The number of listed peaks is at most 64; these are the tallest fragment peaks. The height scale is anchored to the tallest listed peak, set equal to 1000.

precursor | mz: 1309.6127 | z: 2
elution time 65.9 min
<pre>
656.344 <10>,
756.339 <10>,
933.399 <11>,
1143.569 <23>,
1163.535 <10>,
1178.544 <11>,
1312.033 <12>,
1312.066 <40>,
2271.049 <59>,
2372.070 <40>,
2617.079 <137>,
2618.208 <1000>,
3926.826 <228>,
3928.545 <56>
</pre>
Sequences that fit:
- VFTPTQVQNQPTSIEWEGC[Carbamidomethyl]DPGK (about even, 60%)
Neutral mass: 2617.211 Da
Ions assigned:
m/z 2271.049: y20+
m/z 2372.070: y21+
m/z 1143.569: b10+
m/z 656.344: b6-H2O+
m/z 2618.208: p+

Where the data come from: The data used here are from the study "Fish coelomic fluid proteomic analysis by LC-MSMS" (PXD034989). Digestion enzyme: trypsin. Measurements were performed with timsTOF Pro as the instrument.